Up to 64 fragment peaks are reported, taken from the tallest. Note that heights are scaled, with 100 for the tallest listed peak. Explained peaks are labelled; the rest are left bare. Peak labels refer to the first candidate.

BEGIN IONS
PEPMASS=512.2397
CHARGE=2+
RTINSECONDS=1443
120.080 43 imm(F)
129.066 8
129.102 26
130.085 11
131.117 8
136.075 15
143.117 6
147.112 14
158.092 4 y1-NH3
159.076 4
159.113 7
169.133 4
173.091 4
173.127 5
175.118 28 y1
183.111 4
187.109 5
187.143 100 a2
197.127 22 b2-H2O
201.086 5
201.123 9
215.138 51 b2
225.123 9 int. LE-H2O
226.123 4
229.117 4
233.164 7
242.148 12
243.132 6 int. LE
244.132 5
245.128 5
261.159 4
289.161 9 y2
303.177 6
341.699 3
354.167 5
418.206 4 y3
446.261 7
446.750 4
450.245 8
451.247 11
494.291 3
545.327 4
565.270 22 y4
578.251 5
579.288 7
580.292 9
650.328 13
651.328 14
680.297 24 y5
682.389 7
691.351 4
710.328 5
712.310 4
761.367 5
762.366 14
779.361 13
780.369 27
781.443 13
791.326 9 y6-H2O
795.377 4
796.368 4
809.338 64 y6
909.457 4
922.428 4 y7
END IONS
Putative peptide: TLEDFENR
Probability correct: 0.99
Alternative assignments: n/a
Mods: none | Elemental formula: C43H66N12O17 | Theoretical neutral mass: 1022.4669 Da | Precursor error: -2.0 ppm | Share of listed intensity explained: 51% | Backbone bonds with an ion: 7 of 7 | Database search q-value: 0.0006 | Protein: Bromo domain-containing protein (CELE_K07E3.1, Q21288) | Residues: 94-101 | Protein's organism: Caenorhabditis elegans | Measured neutral mass: 1022.465 Da

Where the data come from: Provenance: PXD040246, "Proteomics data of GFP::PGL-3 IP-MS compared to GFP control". Sample origin: Caenorhabditis elegans. Sample conditions: material: embryos; treatment: heat stress (26 °C); extract: GFP-Trap immunoprecipitation. enzyme=trypsin. Acquisition details: instrument Orbitrap Exploris 480, fragmentation HCD.